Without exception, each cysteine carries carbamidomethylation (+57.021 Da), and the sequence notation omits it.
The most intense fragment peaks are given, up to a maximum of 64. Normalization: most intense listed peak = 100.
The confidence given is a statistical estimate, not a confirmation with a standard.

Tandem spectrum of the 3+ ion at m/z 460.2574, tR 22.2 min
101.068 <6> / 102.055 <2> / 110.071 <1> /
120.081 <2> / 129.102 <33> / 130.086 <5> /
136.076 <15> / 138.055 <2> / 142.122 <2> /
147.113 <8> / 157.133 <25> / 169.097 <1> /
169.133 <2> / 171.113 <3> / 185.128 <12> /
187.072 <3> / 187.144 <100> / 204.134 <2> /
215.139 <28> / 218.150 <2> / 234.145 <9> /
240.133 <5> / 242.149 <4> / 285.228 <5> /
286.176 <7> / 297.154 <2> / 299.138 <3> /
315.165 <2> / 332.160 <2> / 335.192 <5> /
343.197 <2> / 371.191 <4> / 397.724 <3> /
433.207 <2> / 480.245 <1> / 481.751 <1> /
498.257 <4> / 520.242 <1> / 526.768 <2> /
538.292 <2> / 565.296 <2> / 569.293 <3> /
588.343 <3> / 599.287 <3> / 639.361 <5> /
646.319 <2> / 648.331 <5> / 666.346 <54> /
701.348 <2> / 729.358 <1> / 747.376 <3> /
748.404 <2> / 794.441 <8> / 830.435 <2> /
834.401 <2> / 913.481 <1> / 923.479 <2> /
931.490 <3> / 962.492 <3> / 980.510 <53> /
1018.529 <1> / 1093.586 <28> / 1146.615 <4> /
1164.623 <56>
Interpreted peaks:
ion	m/z
y1 +K	147.113
y2 +S	234.145
y3 +T	335.192
y4 +Y	498.257
y5 +A	569.293
y6 +P	666.346
y7 +K	794.441
y7++	397.724
y8 +E	923.479
y9 +G	980.510
y10 +L	1093.586
y11 +A	1164.623
y12++ +L	639.361
b2 +TL	215.139
b3 +A	286.176
y1-H2O	129.102
y1-NH3	130.086
y4-H2O	480.245
y6-H2O	648.331
y9-H2O	962.492
y9-H2O++	481.751
y10-H2O++	538.292
y11-H2O	1146.615
a2	187.144
internal-LA-CO	157.133
internal-PA	169.097
internal-LG	171.113
internal-LA	185.128
internal-GE	187.072
internal-ALG	242.149
internal-GEK-H2O	297.154
internal-GEK	315.165
internal-PAY	332.160
internal-ALGE	371.191
internal-PAYT	433.207
internal-PAYTS	520.242
imm. E	102.055
imm. Y	136.076
Possible sequences:
1) TLALGEKPAYTSK 99%
Modified residues: none
Monoisotopic mass: 1377.7504 Da
Mass error: -0.0 ppm
Matched intensity: 89%
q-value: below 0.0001
Protein: FmHP protein (SMACR_07840, A0A8S8ZLP4)
Protein positions: 202-214
Observed mass: 1377.750 Da
Order not shown by the fragments: none

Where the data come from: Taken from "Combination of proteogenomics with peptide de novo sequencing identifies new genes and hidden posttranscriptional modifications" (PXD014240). Organism(s): Sordaria macrospora. Experimental condition: strain: R19027 (wild type); genotype: wild type; genome: PRJNA391581; material: mycelium; time: 7 days; medium: BMM liquid medium; method: trypsin digestion, pH 8. Proteolysis: trypsin.